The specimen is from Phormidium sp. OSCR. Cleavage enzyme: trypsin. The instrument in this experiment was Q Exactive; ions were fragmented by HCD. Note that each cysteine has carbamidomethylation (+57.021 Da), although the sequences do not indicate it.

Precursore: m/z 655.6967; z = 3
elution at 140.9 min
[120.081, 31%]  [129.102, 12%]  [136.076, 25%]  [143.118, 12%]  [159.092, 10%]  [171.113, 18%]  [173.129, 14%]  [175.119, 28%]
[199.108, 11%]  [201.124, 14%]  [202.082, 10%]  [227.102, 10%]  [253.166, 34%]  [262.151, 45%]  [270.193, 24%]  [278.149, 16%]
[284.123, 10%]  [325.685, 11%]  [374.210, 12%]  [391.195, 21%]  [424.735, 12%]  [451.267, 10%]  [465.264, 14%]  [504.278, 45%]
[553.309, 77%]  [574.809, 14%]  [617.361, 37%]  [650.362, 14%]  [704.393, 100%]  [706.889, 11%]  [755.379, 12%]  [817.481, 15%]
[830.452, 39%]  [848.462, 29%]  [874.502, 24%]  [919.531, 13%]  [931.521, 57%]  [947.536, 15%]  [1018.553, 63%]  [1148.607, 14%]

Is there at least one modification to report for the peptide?
No, nothing to report.

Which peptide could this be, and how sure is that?
LRPGEPPTVSGGLSLLESR (99%)

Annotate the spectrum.
GL-CO internal (143.12), GL internal (171.11), TV-CO internal (173.13), y1 (175.12), PT internal (199.11), TV internal (201.12), SGG internal (202.08), EP internal (227.10), b2-NH3 (253.17), y2 (262.15), b2 (270.19), PGE internal (284.12), b6 2+ (325.69), b7 2+ (374.21), y3 (391.20), b8 2+ (424.74), b9-H2O 2+ (465.26), y4 (504.28), b5 (553.31), b12 2+ (574.81), y5 (617.36), b6 (650.36), y6 (704.39), y14 2+ (706.89), y7 (817.48), b8-H2O (830.45), b8 (848.46), y8 (874.50), a9 (919.53), y9 (931.52), b9 (947.54), y10 (1018.55), b12 (1148.61)

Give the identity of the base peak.
What appears at m/z 704.393 is y6, namely the last 6 residues (SLLESR), charge 1+.

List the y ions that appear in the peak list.
y1, y2, y3, y4, y5, y6, y7, y8, y9, y10 and y14.